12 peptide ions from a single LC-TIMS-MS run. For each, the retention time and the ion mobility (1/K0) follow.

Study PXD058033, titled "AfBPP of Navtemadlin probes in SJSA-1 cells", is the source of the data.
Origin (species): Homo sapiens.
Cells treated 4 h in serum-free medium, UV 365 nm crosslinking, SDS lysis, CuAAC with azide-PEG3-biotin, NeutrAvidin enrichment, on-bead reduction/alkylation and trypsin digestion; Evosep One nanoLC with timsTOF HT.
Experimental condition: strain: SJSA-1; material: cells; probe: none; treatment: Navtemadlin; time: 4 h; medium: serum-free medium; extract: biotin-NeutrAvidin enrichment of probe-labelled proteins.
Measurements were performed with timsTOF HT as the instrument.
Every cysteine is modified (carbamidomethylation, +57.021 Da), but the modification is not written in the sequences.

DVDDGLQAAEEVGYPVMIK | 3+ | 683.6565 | 17.2 min | 0.967
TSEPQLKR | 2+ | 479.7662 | 3.3 min | 0.861
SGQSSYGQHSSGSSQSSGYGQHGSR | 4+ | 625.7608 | 2.6 min | 0.920
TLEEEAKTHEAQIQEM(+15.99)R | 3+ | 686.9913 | 7.4 min | 0.926
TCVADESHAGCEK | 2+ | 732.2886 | 2.8 min | 1.029
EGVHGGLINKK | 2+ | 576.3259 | 3.9 min | 0.956
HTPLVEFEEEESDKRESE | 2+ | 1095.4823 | 8.4 min | 1.203
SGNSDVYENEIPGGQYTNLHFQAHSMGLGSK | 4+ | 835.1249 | 14.0 min | 1.098
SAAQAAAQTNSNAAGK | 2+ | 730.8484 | 2.7 min | 0.991
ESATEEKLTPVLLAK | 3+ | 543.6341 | 9.9 min | 0.891
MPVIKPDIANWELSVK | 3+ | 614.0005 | 17.0 min | 0.878
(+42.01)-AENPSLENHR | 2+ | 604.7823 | 4.7 min | 0.922